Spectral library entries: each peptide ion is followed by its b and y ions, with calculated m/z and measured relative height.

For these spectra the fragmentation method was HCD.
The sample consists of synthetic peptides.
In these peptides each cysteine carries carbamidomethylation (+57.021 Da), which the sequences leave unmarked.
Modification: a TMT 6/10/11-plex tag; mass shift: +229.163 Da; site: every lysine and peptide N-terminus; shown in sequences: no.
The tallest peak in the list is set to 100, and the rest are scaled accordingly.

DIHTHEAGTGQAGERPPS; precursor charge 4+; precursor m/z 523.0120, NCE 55
(203.103, 47.00) = y2
(298.174, 12.00) = b3 2+
(300.155, 56.01) = y3
(321.501, 2.00) = b6 3+
(345.197, 100.00) = b1
(348.698, 10.00) = b4 2+
(417.227, 18.99) = b5 2+
(456.257, 12.00) = y4
(458.281, 58.98) = b2
(481.748, 18.99) = b6 2+
(517.267, 6.00) = b7 2+
(545.778, 5.00) = b8 2+
(585.299, 5.00) = y5
(595.340, 41.99) = b3
(642.321, 26.00) = y6
(696.388, 18.01) = b4
(713.358, 11.00) = y7

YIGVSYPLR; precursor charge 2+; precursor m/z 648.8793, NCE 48
(175.119, 100.00) = y1
(288.203, 4.00) = y2
(385.256, 30.00) = y3
(393.234, 81.98) = b1
(506.318, 31.01) = b2
(548.319, 9.00) = y4
(563.339, 75.98) = b3
(635.351, 5.00) = y5
(662.407, 41.99) = b4
(734.420, 2.00) = y6
(749.440, 37.99) = b5
(791.441, 12.00) = y7
(904.525, 8.00) = y8
(912.503, 3.00) = b6

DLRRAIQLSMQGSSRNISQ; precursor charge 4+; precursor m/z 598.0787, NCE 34
(147.076, 48.39) = y1
(234.108, 19.36) = y2
(345.197, 100.00) = b1
(361.559, 10.75) = b7 3+
(385.745, 3.23) = b4 2+
(399.254, 6.45) = b8 3+
(421.264, 1.07) = b5 2+
(428.265, 33.33) = b9 3+
(458.281, 2.15) = b2
(471.945, 8.60) = b10 3+
(477.806, 3.23) = b6 2+
(514.631, 23.66) = b11 3+
(533.638, 6.45) = b12 3+
(541.835, 18.27) = b7 2+
(562.649, 2.15) = b13 3+
(614.382, 2.15) = b3
(617.337, 3.23) = y5
(641.893, 33.33) = b9 2+
(643.693, 13.98) = b15 3+
(681.707, 44.09) = b16 3+
(682.373, 48.39) = y18 3+
(707.414, 23.66) = b10 2+
(719.402, 8.60) = b17 3+
(748.413, 13.98) = b18 3+
(771.443, 4.30) = b11 2+
(791.401, 7.53) = y7
(799.954, 3.23) = b12 2+
(848.422, 32.25) = y8
(976.481, 8.60) = y9
(1107.521, 2.15) = y10

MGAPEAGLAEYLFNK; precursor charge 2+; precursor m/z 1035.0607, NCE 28
(361.211, 27.00) = b1
(376.276, 21.00) = y1
(418.232, 14.00) = b2
(489.269, 100.00) = b3
(637.387, 24.00) = y3
(715.365, 22.00) = b5
(750.471, 11.00) = y4
(786.402, 17.00) = b6
(790.930, 14.00) = y12 2+
(843.423, 8.00) = b7
(913.534, 18.01) = y5
(956.507, 18.99) = b8
(1027.544, 17.00) = b9
(1042.577, 14.00) = y6
(1113.614, 14.00) = y7
(1156.587, 13.00) = b10
(1226.698, 3.00) = y8
(1283.720, 13.00) = y9
(1319.650, 9.00) = b11
(1354.757, 11.00) = y10
(1432.734, 11.00) = b12
(1579.803, 6.00) = b13
(1580.852, 41.99) = y12
(1651.889, 4.00) = y13
(1708.911, 8.00) = y14

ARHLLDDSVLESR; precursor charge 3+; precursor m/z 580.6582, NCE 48
(175.119, 81.98) = y1
(229.158, 10.00) = b2 2+
(262.151, 100.00) = y2
(297.687, 15.00) = b3 2+
(301.207, 16.00) = b1
(354.229, 13.00) = b4 2+
(391.194, 9.00) = y3
(410.771, 9.00) = b5 2+
(457.308, 20.00) = b2
(468.285, 32.01) = b6 2+
(504.278, 14.00) = y4
(525.798, 77.98) = b7 2+
(569.314, 21.00) = b8 2+
(594.367, 3.00) = b3
(603.346, 6.00) = y5
(618.849, 2.00) = b9 2+
(690.378, 26.00) = y6
(707.451, 2.00) = b4
(805.405, 10.00) = y7
(920.432, 7.00) = y8
(935.562, 4.00) = b6
(1033.516, 6.00) = y9
(1050.589, 6.00) = b7
(1137.621, 2.00) = b8
(1146.600, 2.00) = y10

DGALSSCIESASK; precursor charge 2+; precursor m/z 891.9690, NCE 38
(345.197, 100.00) = b1
(376.276, 75.00) = y1
(402.219, 26.00) = b2
(463.308, 25.00) = y2
(473.256, 58.98) = b3
(534.345, 23.00) = y3
(586.340, 28.00) = b4
(621.377, 21.00) = y4
(673.372, 16.00) = b5
(750.419, 13.00) = y5
(760.404, 10.00) = b6
(863.504, 5.00) = y6
(920.435, 15.00) = b7
(1023.534, 4.00) = y7
(1033.519, 6.00) = b8
(1110.566, 4.00) = y8
(1162.561, 8.00) = b9
(1197.598, 4.00) = y9
(1249.593, 4.00) = b10
(1438.741, 3.00) = y12